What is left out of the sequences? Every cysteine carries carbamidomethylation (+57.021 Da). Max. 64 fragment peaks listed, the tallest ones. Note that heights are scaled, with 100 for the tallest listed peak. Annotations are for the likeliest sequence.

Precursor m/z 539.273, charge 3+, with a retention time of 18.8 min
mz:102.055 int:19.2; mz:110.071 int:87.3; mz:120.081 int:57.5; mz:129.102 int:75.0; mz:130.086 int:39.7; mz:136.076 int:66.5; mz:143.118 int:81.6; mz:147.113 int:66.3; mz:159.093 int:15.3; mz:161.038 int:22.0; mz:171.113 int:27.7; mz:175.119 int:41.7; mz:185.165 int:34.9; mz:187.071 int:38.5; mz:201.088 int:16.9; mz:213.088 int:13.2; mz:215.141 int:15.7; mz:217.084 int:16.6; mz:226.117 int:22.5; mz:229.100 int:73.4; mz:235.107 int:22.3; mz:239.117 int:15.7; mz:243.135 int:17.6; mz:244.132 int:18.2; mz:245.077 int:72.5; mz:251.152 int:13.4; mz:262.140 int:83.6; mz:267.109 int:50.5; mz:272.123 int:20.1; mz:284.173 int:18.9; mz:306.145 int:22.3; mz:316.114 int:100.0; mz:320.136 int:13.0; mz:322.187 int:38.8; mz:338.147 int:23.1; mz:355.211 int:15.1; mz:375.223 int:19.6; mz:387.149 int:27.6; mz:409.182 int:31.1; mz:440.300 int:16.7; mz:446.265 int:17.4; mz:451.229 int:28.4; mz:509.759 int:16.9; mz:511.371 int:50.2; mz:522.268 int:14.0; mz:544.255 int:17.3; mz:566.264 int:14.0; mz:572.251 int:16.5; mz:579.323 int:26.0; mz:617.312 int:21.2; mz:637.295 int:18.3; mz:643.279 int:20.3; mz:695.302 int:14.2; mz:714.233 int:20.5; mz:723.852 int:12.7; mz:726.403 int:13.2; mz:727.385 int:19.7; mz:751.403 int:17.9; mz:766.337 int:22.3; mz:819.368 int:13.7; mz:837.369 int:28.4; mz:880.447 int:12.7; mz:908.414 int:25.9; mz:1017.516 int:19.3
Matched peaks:
147.113: y1 +K
262.140: y2 +D
375.223: y3 +L
446.265: y4 +A
751.403: y7 +AAY
880.447: y8 +E
1017.516: y9 +H
171.113: b2 +VA
129.102: y1-H2O
130.086: y1-NH3
244.132: y2-H2O
143.118: a2
272.123: int(EAA)
306.145: int(AAY)
316.114: int(ADE)
320.136: int(HEA-H2O)
322.187: int(AIH)
338.147: int(HEA)
409.182: int(HEAA)
451.229: int(EAIH)
102.055: E immonium
110.071: H immonium
136.076: Y immonium
Putative IDs: {"VADEAIHEAAYALDK": 0.99}
Modifications: none; Elemental formula: C71H110N18O25; Calculated monoisotopic mass: 1614.7890 Da; Explained intensity: 48%; Bond coverage: 8 of 14; Observed mass: 1614.797 Da

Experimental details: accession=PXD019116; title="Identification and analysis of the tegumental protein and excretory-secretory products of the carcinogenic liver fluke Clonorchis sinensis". The study's record names Rattus norvegicus and Clonorchis sinensis. Proteome characterisation of adult Clonorchis sinensis liver flukes, a carcinogenic parasite, to find excretory-secretory products, tegument proteins and outer surface proteins. Three fractions were each analysed once: 6-h culture supernatant, sequentially extracted tegument, and surface-biotinylated proteins purified by streptavidin. The sample: time: adult stage. Protease for the digest: trypsin. The peptides were measured on LTQ Orbitrap Elite.